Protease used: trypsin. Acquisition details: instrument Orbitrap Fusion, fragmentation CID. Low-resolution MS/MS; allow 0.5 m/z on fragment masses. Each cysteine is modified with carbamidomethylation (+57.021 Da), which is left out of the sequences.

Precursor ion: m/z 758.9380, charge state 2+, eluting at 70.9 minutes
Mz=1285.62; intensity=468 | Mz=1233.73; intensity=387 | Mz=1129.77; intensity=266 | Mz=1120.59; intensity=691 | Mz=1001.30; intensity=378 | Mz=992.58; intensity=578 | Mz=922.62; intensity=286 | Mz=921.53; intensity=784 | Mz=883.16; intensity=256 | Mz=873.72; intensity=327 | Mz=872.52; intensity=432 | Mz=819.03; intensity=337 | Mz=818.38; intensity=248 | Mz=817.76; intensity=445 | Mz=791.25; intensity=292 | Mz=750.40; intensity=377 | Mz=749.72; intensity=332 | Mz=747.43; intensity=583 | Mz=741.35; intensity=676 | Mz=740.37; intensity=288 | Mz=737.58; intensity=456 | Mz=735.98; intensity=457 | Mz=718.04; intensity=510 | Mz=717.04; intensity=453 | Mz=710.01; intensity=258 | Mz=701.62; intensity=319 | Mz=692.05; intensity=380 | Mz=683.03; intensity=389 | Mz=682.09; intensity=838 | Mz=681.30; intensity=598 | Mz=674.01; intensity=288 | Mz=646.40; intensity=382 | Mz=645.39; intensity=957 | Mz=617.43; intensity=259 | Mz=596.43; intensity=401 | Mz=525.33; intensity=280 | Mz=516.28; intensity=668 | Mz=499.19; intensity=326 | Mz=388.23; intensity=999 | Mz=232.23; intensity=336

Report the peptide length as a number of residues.
Residues: 14.

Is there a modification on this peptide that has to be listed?
Nope.

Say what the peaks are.
y2+ at 232.23; y4+ at 388.23; y5+ at 516.28; y6+ at 645.39; y8+ at 921.53; y9+ at 992.58; y10+ at 1120.59; y11+ at 1233.73; y11++ at 617.43; y12++ at 674.01; b5+ at 525.33; b6+ at 596.43; b8+ at 872.52; b10+ at 1129.77; b12+ at 1285.62; y7-H2O+ at 740.37; precursor-H2O++ at 749.72; y6+ 13C at 646.40; y8+ 13C at 922.62

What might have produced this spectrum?
  VALLQAYLEQGVGR	almost certain

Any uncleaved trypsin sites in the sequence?
Count: 0.